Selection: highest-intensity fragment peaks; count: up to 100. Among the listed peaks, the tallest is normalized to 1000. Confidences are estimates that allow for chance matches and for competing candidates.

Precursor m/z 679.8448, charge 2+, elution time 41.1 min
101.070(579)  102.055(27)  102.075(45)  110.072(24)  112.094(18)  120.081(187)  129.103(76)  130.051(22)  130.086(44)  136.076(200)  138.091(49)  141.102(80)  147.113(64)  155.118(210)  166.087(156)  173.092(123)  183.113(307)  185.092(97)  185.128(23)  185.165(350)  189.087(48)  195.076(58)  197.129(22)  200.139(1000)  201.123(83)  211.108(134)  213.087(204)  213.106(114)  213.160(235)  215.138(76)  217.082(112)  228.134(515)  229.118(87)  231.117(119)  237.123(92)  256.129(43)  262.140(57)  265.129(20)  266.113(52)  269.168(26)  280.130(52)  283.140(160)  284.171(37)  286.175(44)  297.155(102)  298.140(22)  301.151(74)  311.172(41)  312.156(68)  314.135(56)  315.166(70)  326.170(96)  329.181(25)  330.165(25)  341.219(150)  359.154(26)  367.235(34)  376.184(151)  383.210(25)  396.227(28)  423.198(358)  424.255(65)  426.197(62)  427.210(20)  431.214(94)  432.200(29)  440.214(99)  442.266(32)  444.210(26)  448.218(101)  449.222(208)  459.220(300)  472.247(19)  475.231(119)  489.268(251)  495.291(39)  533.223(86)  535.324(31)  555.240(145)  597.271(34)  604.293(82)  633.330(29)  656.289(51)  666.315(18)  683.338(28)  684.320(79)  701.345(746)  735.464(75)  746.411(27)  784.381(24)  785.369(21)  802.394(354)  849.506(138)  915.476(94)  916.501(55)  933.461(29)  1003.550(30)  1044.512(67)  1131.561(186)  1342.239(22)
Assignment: NLSEITPDLNDK (prob. 99%)
Elemental formula: C57H95N15O23
Calculated mass: 1357.6725 Da
Error: +1.9 ppm
Explained intensity: 43%
Backbone bonds with an ion: 10 of 11
Precursor neutral mass: 1357.675 Da
Order not shown by the fragments: N1-L2
Peak labels:
102.055  imm. E
129.103  y1-H2O
130.086  y1-NH3
147.113  y1
200.139  a2
211.108  b2-NH3
228.134  b2
262.140  y2
297.155  b3-H2O
298.140  b3-NH3
312.156  internal-LSE-H2O
314.135  internal-TPD
315.166  b3
326.170  internal-PDL
330.165  internal-LSE
359.154  y3-NH3
376.184  y3
426.197  b4-H2O
431.214  internal-SEIT
440.214  internal-PDLN
444.210  b4
489.268  y4
555.240  internal-PDLND
604.293  y5
683.338  y6-H2O
684.320  y6-NH3
701.345  y6
784.381  y7-H2O
785.369  y7-NH3
802.394  y7
915.476  y8
1044.512  y9
1131.561  y10

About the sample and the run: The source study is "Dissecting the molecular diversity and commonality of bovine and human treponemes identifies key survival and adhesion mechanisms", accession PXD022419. Cleaved with trypsin. The spectra were recorded on Q Exactive.